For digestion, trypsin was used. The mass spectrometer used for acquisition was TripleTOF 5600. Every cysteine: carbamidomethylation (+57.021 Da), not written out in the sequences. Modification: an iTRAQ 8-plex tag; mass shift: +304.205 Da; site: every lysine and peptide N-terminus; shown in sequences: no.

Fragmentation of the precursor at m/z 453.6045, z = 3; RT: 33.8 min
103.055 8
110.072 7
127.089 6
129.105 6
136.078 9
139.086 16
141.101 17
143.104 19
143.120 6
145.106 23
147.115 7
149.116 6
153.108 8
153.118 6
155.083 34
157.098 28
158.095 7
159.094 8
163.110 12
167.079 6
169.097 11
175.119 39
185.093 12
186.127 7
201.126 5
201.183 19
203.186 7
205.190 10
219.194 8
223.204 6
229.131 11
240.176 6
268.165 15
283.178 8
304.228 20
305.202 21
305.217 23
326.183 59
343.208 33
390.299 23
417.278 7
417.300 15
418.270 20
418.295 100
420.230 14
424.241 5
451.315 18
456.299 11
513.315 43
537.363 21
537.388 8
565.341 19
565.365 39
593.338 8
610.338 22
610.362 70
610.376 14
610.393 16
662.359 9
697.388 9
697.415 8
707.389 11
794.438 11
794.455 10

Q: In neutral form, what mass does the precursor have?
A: The expression (m/z − 1.00728) × 3 evaluates to 1357.792 Da.

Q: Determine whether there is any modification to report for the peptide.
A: Nope.

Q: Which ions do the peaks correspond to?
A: 175.119 y1 +R, 343.208 y3 +PA, 456.299 y4 +L, 513.315 y5 +G, 610.362 y6 +P, 697.388 y7 +S, 794.455 y8 +P, 418.295 b1 +L, 565.365 b2 +F, 158.095 y1-NH3, 229.131 y2-NH3, 326.183 y3-NH3, 593.338 y6-NH3, 390.299 a1, 537.363 a2, 141.101 internal PA-CO, 157.098 internal PS-CO, 169.097 internal PA, 185.093 internal PS, 268.165 internal PGL

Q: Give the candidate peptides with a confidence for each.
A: LFPSPGLPAR (prob. 99%)

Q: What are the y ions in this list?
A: y1, y3, y4, y5, y6, y7 and y8.